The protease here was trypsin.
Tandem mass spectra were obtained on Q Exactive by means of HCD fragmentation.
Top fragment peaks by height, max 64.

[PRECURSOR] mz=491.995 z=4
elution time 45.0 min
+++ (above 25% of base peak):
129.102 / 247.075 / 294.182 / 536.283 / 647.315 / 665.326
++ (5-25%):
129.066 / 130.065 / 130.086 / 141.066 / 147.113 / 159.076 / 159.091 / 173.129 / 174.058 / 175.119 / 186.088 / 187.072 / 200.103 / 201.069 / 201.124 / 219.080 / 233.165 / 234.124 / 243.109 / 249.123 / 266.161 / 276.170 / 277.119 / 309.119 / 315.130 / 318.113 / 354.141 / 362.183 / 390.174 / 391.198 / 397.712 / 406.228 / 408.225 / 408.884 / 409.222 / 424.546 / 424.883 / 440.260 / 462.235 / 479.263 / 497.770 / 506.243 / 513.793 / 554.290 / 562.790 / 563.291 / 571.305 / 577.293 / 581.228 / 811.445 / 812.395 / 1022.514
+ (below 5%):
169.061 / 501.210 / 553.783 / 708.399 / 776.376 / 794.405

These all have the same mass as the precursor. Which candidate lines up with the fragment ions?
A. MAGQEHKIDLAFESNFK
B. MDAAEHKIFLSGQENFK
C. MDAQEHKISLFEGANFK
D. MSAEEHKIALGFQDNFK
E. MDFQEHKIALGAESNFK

Which one? C, MDAQEHKISLFEGANFK.

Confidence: very strong, 99%
What each peak is:
536.28: y5
665.33: y6
294.18: y2
129.10: y1-18
647.32: y6-18
247.08: b2
408.23: y3
159.08: internal DA-28
812.40: y7
147.11: y1
243.11: internal GAN
173.13: internal IS-28
187.07: internal DA
391.20: y3-17
479.26: y4
219.08: a2
201.12: internal IS
249.12: internal FE-28
130.09: y1-17
277.12: internal FE
186.09: internal AN
129.07: internal GA
200.10: internal AQ
577.29: b10^2
266.16: internal HK
315.13: internal DAQ
276.17: y2-18
318.11: b3
554.29: y10-18^2
462.24: y4-17